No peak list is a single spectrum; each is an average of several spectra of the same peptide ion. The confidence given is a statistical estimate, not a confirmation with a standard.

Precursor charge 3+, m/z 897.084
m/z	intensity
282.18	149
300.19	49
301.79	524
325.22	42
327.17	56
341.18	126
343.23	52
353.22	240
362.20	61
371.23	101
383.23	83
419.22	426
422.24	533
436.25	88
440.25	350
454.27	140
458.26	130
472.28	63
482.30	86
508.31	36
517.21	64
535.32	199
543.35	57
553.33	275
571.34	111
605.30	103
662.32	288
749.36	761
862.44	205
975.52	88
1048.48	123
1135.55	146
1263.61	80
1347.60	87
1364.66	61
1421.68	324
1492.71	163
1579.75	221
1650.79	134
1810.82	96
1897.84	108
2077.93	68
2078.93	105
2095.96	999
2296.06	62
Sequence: VASISLPT[+79.9663]SCASAGTQC[+57.0215]LISGWGNTK 0.65 or VASISLPTS[+79.9663]CASAGTQC[+57.0215]LISGWGNTK 0.30
The doubt is over which residue is modified.
Peak labels (top candidate): 343.23 a4, 353.22 b4-H2O, 362.20 y3, 371.23 b4, 419.22 y4, 440.25 b5-H2O, 458.26 b5, 543.35 a6, 553.33 b6-H2O, 571.34 b6, 605.30 y5, 662.32 y6, 749.36 y7, 862.44 y8, 975.52 y9, 1135.55 y10, 1263.61 y11, 1364.66 y12, 1421.68 y13, 1492.71 y14, 1579.75 y15, 1650.79 y16

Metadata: Material from Escherichia coli was analysed. Fragmentation by HCD.